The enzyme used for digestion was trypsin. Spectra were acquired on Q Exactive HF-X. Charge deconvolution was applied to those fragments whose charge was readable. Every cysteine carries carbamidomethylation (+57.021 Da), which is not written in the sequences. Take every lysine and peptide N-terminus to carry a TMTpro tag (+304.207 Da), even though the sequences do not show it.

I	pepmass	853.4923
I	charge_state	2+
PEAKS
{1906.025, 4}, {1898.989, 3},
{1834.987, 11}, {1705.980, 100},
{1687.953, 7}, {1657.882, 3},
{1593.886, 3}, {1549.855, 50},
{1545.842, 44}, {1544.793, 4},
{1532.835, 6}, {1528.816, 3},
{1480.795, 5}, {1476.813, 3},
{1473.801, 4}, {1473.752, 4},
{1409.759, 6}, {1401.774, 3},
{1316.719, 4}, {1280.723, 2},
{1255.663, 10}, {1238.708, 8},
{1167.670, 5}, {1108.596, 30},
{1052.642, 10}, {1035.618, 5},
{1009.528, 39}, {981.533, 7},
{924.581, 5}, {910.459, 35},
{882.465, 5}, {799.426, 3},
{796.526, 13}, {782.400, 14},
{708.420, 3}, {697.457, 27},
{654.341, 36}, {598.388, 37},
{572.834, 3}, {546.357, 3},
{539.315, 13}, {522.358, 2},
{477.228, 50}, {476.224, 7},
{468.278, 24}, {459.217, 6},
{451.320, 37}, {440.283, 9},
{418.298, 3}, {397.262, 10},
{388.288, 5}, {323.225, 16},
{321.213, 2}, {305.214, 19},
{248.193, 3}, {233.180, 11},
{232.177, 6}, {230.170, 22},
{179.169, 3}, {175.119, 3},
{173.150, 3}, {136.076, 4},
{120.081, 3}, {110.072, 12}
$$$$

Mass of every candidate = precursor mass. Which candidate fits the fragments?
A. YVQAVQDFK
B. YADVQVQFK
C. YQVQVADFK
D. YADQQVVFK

D, sequence YADQQVVFK. Count of matched b and y ions: 6 for A, 10 for B, 6 for C and 16 for D.

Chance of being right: 99%
Interpreted peaks: imm(F) 120.081, imm(Y) 136.076, tag ion 305.214, a1 440.283, y1 451.320, b1 468.278, b2 539.315, y2 598.388, b3 654.341, y3 697.457, b4 782.400, y4 796.526, a5 882.465, b5 910.459, y5 924.581, a6 981.533, b6 1009.528, y6-NH3 1035.618, y6 1052.642, b7 1108.596, y7 1167.670, y8 1238.708, b8 1255.663, parent 1705.980